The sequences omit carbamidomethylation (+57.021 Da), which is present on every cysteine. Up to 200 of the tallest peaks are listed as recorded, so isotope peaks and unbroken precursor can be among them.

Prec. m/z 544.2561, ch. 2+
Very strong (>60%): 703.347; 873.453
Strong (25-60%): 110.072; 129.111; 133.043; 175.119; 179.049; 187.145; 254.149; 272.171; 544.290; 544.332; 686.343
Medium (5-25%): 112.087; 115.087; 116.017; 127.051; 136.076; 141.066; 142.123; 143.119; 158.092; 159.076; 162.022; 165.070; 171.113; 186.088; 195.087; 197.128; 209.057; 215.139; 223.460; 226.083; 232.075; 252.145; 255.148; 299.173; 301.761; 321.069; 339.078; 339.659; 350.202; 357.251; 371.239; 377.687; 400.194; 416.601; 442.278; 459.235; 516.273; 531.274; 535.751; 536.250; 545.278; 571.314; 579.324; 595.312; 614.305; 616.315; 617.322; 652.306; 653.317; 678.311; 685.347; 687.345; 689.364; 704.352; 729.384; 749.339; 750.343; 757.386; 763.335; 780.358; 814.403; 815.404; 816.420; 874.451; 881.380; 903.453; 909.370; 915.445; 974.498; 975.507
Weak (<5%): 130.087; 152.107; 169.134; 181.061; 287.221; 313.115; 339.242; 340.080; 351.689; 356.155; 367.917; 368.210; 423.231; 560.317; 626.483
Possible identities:
* GDTGADEAVPR (confidence 0.99)
PTMs: none | Molecular formula: C43H70N14O19 | Monoisotopic mass: 1086.4942 Da | Precursor error: +3.2 ppm | Bond coverage: 9 of 10 | Protein's organism: Homo sapiens | Stretches of unproven order: G1-D2
Peaks accounted for:
272.171	y2
175.119	y1
686.343	y6
814.403	y8
571.314	y5
442.278	y4
757.386	y7
158.092	y1-NH3
687.345	y6 isotope
255.148	y2-NH3
815.404	y8 isotope
371.239	y3
112.087	R-NH3 immonium
915.445	y9
313.115	b4-H2O

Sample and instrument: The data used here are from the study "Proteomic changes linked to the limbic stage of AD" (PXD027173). The analysed material came from Homo sapiens. Conditions of this sample: material: brain tissue, entorhinal cortex; clinical group: Alzheimer's disease (Braak stage III-IV); extract: NAS-d3 chemical acetylation, unenriched peptides (global proteome and acetylome). Digestion of the proteins employed trypsin. Spectra from Q Exactive HF, fragmentation method HCD.